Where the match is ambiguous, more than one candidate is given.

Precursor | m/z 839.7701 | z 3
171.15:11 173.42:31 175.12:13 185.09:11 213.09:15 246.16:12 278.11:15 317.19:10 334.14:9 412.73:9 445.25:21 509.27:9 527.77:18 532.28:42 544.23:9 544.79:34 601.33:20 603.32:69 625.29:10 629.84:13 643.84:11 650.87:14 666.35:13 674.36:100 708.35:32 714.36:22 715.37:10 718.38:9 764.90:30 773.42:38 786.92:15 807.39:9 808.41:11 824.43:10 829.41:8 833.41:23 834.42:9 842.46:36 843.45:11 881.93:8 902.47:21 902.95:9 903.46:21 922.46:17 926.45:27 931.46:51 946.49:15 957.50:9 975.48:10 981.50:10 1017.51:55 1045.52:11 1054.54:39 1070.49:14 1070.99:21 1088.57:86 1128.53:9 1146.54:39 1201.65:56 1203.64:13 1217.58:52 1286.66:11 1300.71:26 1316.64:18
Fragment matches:
y1 175.12
y2 246.16
y3 317.19
y4 445.25
b9 2+ 509.27
y5 532.28
b10 2+ 544.79
b11 2+ 601.33
y6 603.32
b12 2+ 650.87
y7 674.36
y14 2+ 715.37
b6 718.38
y8 773.42
b15 2+ 808.41
b7 833.41
y17-NH3 2+ 834.42
y9 902.47
b17 2+ 922.46
b8 946.49
y10 1017.51
b10 1088.57
y11-H2O 1128.53
y11 1146.54
b11 1201.65
y12 1217.58
b12 1300.71
y13 1316.64
Matches:
  IRLYGDDIAAIVAEDEVAASQAAR (secure, 99%)
Modifications: none | Calculated monoisotopic mass: 2516.2871 Da | Precursor mass error: +0.6 ppm | Cleavages seen: 18 of 23 | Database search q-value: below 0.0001

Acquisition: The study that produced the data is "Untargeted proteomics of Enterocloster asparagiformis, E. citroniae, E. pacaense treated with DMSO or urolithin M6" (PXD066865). Sample details: material: cell lysate; treatment: vehicle (DMSO); time: 4 h. The digesting enzyme was trypsin. Data were collected on Orbitrap Fusion.